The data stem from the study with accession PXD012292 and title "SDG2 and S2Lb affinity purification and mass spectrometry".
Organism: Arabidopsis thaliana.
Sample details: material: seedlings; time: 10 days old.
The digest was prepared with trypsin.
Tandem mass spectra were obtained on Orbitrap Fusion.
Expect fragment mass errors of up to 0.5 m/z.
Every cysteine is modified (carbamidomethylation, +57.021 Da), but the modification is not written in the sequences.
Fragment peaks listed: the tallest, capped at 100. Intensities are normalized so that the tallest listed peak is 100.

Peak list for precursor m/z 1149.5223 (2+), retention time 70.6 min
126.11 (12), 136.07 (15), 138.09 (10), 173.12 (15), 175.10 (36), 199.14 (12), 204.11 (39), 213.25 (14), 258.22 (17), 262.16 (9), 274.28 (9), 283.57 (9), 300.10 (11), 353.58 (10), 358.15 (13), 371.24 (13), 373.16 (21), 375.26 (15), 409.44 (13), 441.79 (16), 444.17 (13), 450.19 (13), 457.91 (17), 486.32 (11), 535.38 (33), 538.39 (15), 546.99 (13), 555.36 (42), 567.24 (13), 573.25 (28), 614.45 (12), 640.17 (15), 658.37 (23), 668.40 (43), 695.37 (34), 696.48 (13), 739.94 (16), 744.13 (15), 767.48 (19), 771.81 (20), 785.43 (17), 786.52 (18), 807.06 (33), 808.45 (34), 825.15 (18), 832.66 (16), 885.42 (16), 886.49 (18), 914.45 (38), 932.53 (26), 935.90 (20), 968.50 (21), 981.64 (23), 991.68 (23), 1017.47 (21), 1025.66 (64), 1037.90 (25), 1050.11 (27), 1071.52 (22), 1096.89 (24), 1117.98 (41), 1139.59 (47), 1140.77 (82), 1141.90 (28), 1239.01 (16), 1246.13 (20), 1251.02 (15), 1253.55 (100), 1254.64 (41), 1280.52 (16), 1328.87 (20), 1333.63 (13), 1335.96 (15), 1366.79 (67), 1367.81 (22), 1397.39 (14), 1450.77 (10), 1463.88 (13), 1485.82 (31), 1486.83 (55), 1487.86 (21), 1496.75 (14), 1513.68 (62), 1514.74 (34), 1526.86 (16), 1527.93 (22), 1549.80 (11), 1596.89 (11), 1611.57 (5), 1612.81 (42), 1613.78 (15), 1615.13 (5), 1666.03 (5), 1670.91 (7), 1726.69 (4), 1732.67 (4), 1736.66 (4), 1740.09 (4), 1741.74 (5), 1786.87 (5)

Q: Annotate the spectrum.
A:
- y1, 175.10
- y2, 274.28
- y3, 375.26
- y4, 535.38
- y5, 695.37
- y6, 808.45
- y7, 968.50
- y8, 1025.66
- y9, 1139.59
- y10, 1253.55
- y11, 1366.79
- y12, 1513.68
- y13, 1612.81
- y13++, 807.06
- b3, 258.22
- b6, 573.25
- b8, 785.43
- b9, 932.53
- b6-H2O, 555.36
- b7-H2O, 668.40
- b8-H2O, 767.48
- b9-H2O, 914.45
- a2, 173.12
- a7, 658.37
- precursor-H2O++, 1140.77
- y5 isotope, 696.48
- y10 isotope, 1254.64
- y11 isotope, 1367.81
- y12 isotope, 1514.74
- y13 isotope, 1613.78

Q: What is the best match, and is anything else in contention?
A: SIGAEDIVM(ox)LNNGCLCCTVR (prob. 99%)